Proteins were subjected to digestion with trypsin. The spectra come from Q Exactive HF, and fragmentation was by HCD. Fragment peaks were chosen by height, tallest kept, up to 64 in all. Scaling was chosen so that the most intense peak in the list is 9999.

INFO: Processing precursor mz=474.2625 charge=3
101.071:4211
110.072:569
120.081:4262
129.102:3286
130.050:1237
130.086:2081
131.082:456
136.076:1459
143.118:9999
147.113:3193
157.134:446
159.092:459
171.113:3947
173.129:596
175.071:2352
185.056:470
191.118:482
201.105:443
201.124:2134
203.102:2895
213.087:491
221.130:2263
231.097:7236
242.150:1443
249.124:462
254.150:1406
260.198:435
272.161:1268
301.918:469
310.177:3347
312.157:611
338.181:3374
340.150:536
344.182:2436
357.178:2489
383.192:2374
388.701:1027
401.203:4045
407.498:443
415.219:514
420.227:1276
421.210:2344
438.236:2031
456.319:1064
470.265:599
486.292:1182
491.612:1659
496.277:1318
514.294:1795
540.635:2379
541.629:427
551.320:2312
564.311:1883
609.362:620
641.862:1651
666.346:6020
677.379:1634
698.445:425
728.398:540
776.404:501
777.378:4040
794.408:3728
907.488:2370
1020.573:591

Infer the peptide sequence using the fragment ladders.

Converting the precursor at m/z 474.2625 (3+) to neutral mass gives 1419.766 Da.

y ladder, read from the C-terminal end, beginning with water plus a proton (19.018):
y1 147.113: +128.095 = K
y2 310.177: +163.064 = Y
y3 438.236: +128.059 = Q
y4 551.320: +113.084 = L/I
y5 666.346: +115.026 = D
y6 794.408: +128.062 = Q
y7 907.488: +113.080 = L/I
y8 1020.573: +113.085 = L/I
What remains between the final y ion and the whole peptide (MH+)? 400.20 = a gap, not read here

The b-ion series, read from the N-terminus, with a start of 1.007 (one proton):
b2 171.113: +170.106 = a gap, perhaps A + V, or G + L/I
b3 272.161: +101.048 = T
b4 401.203: +129.042 = E

From these steps alone: {170.106}TELLQDLQYK. Leu and Ile weigh the same, so both are written L.

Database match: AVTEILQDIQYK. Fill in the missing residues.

Gap 170.106 -> AV (170.106)
Total: 1419.761 Da calculated, 1419.766 Da from the precursor.

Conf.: firm
Matched peaks: 101.071: imm. Q, 129.102: y1-H2O, 130.086: y1-NH3, 136.076: imm. Y, 143.118: a2, 147.113: y1, 171.113: b2, 173.129: internal VT-CO, 201.124: internal VT, 203.102: internal TE-CO, 213.087: internal TE-H2O, 231.097: internal TE, 242.150: internal LQ, 254.150: b3-H2O, 272.161: b3, 310.177: y2, 344.182: internal TEI, 357.178: internal LQD, 383.192: b4-H2O, 388.701: y6-H2O++, 401.203: b4, 420.227: y3-H2O, 421.210: y3-NH3, 438.236: y3, 470.265: internal ILQD, 496.277: b5-H2O, 551.320: y4, 609.362: b6-H2O, 666.346: y5, 777.378: y6-NH3, 794.408: y6, 907.488: y7, 1020.573: y8